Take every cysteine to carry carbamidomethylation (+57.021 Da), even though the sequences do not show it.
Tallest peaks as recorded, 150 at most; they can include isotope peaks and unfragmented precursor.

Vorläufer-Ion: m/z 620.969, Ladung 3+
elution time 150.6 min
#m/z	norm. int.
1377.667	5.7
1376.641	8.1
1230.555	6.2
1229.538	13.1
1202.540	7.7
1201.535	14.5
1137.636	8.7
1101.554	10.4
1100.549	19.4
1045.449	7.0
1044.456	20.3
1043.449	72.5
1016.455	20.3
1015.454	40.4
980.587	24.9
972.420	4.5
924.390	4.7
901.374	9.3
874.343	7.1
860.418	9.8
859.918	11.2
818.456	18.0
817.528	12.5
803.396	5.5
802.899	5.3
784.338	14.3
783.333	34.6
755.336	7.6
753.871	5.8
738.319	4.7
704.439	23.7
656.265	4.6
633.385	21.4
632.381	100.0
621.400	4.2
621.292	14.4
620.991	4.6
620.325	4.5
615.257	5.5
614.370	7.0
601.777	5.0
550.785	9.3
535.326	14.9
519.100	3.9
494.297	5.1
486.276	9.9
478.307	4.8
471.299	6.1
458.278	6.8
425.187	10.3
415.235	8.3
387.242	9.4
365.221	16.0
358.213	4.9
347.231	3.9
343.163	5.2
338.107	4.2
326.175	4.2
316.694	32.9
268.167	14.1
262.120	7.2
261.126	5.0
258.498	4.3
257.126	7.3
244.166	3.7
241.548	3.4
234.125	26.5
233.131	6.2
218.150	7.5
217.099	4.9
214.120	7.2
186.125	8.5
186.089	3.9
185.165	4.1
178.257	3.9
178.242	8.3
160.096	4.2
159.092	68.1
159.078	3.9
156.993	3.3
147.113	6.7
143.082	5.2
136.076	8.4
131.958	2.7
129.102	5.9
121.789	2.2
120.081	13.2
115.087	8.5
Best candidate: AANVEFEPYWPGLFAK + a sodium ion in place of a proton (+21.982 Da) (site open)
Posterior probability: 90%
Protein: Large ribosomal subunit protein P1 (rplp-1, P91913)
Location: 34-49
Taxon: Caenorhabditis elegans
Precursor neutral mass: 1859.885 Da
Explained peaks: y1+ at 147.113, y2+ at 218.150, y3+ at 365.221, y4+ at 478.307, y5+ at 535.326, y5++ at 268.167, y6+ at 632.381, y6++ at 316.694, y7+ at 818.456, y13++ at 802.899, y14++ at 859.918, b2+ at 143.082, b3+ at 257.126, b7+ at 783.333, b9+ at 1043.449, b10+ at 1229.538, y1-H2O+ at 129.102, a2+ at 115.087, a7+ at 755.336, a9+ at 1015.454, a10+ at 1201.535, internal AN at 186.089, internal NV-CO at 186.125, internal NV at 214.120, internal PY-CO at 233.131, internal PY at 261.126, internal NVE at 343.163, internal PGLF at 415.235, internal PGLFA at 486.276, immonium F at 120.081, immonium Y at 136.076, immonium W at 159.092, immonium W 13C at 160.096, y6+ 13C at 633.385, b7+ 13C at 784.338, y13++ 13C at 803.396, y14++ 13C at 860.418, a9+ 13C at 1016.455, b9+ 13C at 1044.456, a10+ 13C at 1202.540

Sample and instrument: Source organism: Caenorhabditis elegans. Experimental condition: material: whole body; genotype: wild type; treatment: Pseudomonas lurida MYb11; time: 12 h post L4 (young adult); medium: peptone-free medium plates. For digestion, trypsin was used. The instrument in this experiment was Orbitrap Fusion Lumos; ions were fragmented by HCD.